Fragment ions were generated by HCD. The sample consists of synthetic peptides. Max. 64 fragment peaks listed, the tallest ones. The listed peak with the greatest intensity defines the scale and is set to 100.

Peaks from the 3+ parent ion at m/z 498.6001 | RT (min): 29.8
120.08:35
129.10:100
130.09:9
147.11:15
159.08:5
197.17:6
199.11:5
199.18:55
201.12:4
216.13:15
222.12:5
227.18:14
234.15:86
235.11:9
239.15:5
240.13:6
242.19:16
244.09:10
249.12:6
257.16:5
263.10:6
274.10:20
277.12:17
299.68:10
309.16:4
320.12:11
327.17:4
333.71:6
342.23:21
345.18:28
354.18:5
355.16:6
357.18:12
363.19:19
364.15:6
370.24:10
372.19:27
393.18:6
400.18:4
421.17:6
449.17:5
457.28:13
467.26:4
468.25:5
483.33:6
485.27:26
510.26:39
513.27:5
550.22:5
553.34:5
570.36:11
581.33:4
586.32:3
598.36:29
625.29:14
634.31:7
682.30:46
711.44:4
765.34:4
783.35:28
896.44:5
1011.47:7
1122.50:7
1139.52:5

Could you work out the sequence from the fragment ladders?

The precursor ion (m/z 498.6001, charge 3+) has a neutral mass of 1492.778 Da.

y ladder (C-terminus first), start = water + proton (19.018):
y1 147.11: +128.09 = K
y2 234.15: +87.04 = S
y3 363.19: +129.04 = E
y4 510.26: +147.07 = F
y5 625.29: +115.03 = D
y6 682.30: +57.01 = G
y7 783.35: +101.05 = T
y8 896.44: +113.09 = L/I
y9 1011.47: +115.03 = D
y10 1139.52: +128.05 = Q
Last y ion to whole peptide (MH+): 354.27 = a stretch that the mass alone does not identify

b series (read from the N-terminus; start 1.007, a proton):
b2 227.18: +226.17 = tentatively L/I + L/I
b4 483.33: +256.15 = a mass that would fit K + Q
b5 598.36: +115.03 = D
b6 711.44: +113.08 = L/I

The complement of y 1139.52 lies 128.09 from b 227.18: K

Sequence with mass gaps: [226.17 Da]KQDLTGDFESK. L is written for L/I.

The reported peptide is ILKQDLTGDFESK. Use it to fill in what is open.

226.17 = IL (calculated 226.168)
Whole peptide: calculated 1492.777 Da, measured 1492.778.

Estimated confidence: 99%
Assignments: 120.08 (imm. F), 129.10 (y1-H2O), 130.09 (y1-NH3), 147.11 (y1), 159.08 (int(TG)), 199.18 (a2), 216.13 (y2-H2O), 227.18 (b2), 234.15 (y2), 235.11 (int(DF-CO)), 242.19 (int(LK)), 244.09 (int(QD)), 249.12 (int(FE-CO)), 257.16 (int(KQ)), 263.10 (int(DF)), 274.10 (int(TGD)), 277.12 (int(FE)), 299.68 (b5++), 320.12 (int(GDF)), 345.18 (y3-H2O), 357.18 (int(QDL)), 363.19 (y3), 364.15 (int(FES)), 370.24 (int(LKQ)), 372.19 (int(KQD)), 421.17 (int(TGDF)), 449.17 (int(GDFE)), 483.33 (b4), 485.27 (int(LKQD)), 510.26 (y4), 570.36 (a5), 581.33 (b5-NH3), 598.36 (b5), 625.29 (y5), 634.31 (y11++), 682.30 (y6), 711.44 (b6), 765.34 (y7-H2O), 783.35 (y7), 896.44 (y8), 1011.47 (y9), 1122.50 (y10-NH3), 1139.52 (y10)